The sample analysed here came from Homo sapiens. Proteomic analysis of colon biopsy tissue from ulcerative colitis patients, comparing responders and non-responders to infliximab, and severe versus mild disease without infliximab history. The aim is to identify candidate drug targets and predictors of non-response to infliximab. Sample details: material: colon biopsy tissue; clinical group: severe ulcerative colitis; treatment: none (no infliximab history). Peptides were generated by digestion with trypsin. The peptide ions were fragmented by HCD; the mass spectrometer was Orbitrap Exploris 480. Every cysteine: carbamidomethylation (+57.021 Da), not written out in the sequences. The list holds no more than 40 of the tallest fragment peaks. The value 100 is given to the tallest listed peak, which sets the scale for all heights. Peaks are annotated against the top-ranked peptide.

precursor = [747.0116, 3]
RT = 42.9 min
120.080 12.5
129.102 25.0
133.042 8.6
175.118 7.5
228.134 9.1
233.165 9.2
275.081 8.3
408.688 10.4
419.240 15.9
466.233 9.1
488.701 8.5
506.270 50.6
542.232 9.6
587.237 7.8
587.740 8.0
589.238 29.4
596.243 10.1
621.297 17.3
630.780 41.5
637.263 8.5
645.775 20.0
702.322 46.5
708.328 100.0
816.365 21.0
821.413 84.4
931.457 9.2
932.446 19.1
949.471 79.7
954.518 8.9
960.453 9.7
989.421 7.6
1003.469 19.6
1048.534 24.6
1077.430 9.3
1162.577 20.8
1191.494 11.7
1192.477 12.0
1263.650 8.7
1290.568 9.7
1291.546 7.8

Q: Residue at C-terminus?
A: R = arginine.

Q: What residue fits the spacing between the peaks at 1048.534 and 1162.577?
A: That is a gap of 114.043, so it matches asparagine (N) (residue mass 114.043).

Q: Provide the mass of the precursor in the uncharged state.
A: 2238.013 Da [(m/z − 1.00728) × 3].

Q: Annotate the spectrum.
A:
| m/z | ion |
|---|---|
| 175.118 | y1 |
| 419.240 | y3 |
| 506.270 | y4 |
| 621.297 | y5 |
| 708.328 | y6 |
| 821.413 | y7 |
| 949.471 | y8 |
| 1048.534 | y9 |
| 1162.577 | y10 |
| 1263.650 | y11 |
| 589.238 | b6 |
| 702.322 | b7 |
| 816.365 | b8 |
| 408.688 | b8(2+) |
| 488.701 | b9(2+) |
| 1077.430 | b10 |
| 1191.494 | b11 |
| 596.243 | b11(2+) |
| 1290.568 | b12 |
| 645.775 | b12(2+) |
| 931.457 | y8-H2O |
| 932.446 | y8-NH3 |
| 466.233 | y8-H2O(2+) |
| 587.237 | b11-H2O(2+) |
| 587.740 | b11-NH3(2+) |
| 637.263 | b12-NH3(2+) |
| 228.134 | internal IN |
| 275.081 | internal NC |
| 120.080 | imm F |
| 133.042 | imm C(cam) |

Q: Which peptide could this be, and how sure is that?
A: KCN[Deamidated]GGAINCTNVQISDSPFR
Estimated confidence: 95%

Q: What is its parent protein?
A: Inorganic pyrophosphatase 2, mitochondrial (PPA2, Q9H2U2), residues 282 to 301.